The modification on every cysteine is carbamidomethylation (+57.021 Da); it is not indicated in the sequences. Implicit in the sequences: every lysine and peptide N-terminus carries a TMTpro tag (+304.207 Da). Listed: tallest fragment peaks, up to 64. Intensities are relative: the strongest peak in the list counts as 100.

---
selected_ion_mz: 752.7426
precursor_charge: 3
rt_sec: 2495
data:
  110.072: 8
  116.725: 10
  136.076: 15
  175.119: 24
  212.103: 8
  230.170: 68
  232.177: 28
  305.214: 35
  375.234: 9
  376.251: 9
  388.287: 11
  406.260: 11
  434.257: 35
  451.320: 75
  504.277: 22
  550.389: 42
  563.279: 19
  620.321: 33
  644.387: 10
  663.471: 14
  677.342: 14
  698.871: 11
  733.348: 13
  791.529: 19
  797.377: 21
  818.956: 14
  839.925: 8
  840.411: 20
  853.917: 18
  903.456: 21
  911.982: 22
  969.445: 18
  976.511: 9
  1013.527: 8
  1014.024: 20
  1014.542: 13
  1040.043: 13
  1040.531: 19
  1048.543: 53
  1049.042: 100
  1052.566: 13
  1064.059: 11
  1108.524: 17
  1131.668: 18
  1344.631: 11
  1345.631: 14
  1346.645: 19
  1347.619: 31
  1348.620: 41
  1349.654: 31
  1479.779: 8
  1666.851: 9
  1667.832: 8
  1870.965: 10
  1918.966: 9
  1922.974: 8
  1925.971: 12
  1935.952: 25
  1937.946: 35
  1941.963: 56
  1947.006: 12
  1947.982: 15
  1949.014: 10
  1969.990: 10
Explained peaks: [(451.320, "y1"), (550.389, "y2"), (663.471, "y3"), (791.529, "y5"), (1131.668, "y8"), (644.387, "y9++"), (818.956, "y12++"), (911.982, "y14++"), (434.257, "b1"), (620.321, "b3"), (677.342, "b4"), (840.411, "b5"), (969.445, "b6"), (563.279, "b7++"), (733.348, "b10++"), (797.377, "b12++"), (853.917, "b13++"), (903.456, "b14++"), (1108.524, "b7-NH3"), (406.260, "a1"), (136.076, "immonium Y"), (305.214, "whole tag")]
Possible identities: {"EGEGYERPNEGAIVK": "confident, 99%"}
Modifications: only the fixed ones; Formula: C86[13C]14H160N22[15N]4O32; Monoisotopic mass: 2255.2043 Da; Backbone bonds with an ion: 10 of 14; Neutral mass: 2255.206 Da

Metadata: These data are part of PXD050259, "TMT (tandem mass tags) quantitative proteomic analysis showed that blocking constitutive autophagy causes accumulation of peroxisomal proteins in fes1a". Sample: Arabidopsis thaliana. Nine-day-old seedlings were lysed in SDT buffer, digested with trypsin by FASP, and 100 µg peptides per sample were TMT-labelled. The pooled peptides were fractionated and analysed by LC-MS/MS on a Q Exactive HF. Conditions of this sample: material: seedlings; medium: MS solid medium. enzyme=trypsin. The fragmentation method was HCD, and the measurements were made on Q Exactive HF.